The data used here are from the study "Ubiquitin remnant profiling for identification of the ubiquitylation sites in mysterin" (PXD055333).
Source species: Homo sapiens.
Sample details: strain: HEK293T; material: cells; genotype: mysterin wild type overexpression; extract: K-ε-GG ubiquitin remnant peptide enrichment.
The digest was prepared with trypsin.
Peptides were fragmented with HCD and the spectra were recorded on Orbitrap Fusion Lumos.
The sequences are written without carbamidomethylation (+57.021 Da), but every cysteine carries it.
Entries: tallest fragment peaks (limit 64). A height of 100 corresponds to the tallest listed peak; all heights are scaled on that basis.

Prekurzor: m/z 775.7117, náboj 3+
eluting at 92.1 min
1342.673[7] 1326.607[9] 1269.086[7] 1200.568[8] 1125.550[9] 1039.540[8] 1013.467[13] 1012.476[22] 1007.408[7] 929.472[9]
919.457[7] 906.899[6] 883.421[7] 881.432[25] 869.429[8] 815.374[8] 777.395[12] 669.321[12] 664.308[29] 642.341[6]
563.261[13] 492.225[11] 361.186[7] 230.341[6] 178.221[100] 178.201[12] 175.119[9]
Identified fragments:
175.119	y1
881.432	y6
1012.476	y7
1125.550	y8
1326.607	y10
815.374	b8
1200.568	b12
Ranked matches:
1. VPSTETEALASNLMGMFEK[GG]R [90%]
Mods: a diglycine remnant of ubiquitin on K19 | Explained intensity: 24% | Bond coverage: 6 of 19 | Source protein: Rab GDP dissociation inhibitor alpha (GDI1, P31150) | Protein positions: 119-138 | Taxon: Homo sapiens